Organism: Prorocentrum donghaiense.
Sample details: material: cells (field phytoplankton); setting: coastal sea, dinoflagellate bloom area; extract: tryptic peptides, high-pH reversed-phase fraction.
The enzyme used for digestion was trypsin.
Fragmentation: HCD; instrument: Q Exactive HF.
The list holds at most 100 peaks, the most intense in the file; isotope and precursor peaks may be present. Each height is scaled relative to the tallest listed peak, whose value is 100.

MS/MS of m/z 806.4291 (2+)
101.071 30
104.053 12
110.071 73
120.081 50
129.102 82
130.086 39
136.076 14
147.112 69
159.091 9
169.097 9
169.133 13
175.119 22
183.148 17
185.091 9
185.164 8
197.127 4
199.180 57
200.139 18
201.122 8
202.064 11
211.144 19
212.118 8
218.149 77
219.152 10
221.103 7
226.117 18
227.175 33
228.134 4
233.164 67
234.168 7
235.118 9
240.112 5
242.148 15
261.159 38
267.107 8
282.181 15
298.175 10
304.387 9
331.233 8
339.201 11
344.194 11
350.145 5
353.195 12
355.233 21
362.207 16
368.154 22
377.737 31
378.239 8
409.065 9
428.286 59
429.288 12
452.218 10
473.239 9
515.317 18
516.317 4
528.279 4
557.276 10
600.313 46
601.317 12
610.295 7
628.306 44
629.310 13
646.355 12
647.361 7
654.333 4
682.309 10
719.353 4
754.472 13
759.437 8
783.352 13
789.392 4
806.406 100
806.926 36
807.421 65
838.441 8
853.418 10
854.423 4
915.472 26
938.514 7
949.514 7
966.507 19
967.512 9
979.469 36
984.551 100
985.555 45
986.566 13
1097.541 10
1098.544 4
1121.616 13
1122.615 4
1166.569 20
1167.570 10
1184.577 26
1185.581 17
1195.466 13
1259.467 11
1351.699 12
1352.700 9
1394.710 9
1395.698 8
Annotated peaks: 147.112 is y1, 218.149 is y2, 331.233 is y3, 428.286 is y4, 515.317 is y5, 646.355 is y6, 759.437 is y7, 984.551 is y9, 1121.616 is y10, 1351.699 is y12, 261.159 is b2, 362.207 is b3, 628.306 is b5, 853.418 is b7, 966.507 is b8, 1097.541 is b9, 1184.577 is b10, 1394.710 is b12, 129.102 is y1-18, 130.086 is y1-17, 200.139 is y2-18, 201.122 is y2-17, 344.194 is b3-18, 473.239 is b4-18, 610.295 is b5-18, 1166.569 is b10-18, 233.164 is a2, 600.313 is a5, 183.148 is internal PL-28, 185.091 is internal SP, 211.144 is internal PL, 226.117 is internal PQ, 235.118 is internal HP, 242.148 is internal QI, 267.107 is internal EH, 282.181 is internal PLA, 298.175 is internal SPL, 339.201 is internal PQI, 350.145 is internal TEH-18, 368.154 is internal TEH, 557.276 is internal PQIMS, 101.071 is imm Q, 104.053 is imm M, 110.071 is imm H, 120.081 is imm F, 219.152 is y2+i, 234.168 is a2+i, 429.288 is y4+i, 516.317 is y5+i, 601.317 is a5+i, 629.310 is b5+i, 647.361 is y6+i, 854.423 is b7+i, 967.512 is b8+i, 985.555 is y9+i, 986.566 is y9+2i, 1098.544 is b9+i, 1122.615 is y10+i, 1167.570 is b10-18+i, 1185.581 is b10+i, 1352.700 is y12+i
Peptide: FITEHPQIMSPLAK
Conf.: 0.99
Other contenders: -
Mods: none
Molecular formula: C74H118N18O20S
Explained intensity: 67%
Cleavages seen: 11 of 13
Protein: Lysine--tRNA ligase (PCOR1329_LOCUS82900, A0ABN9Y6C6)
Peptide ends: one end was not made by the enzyme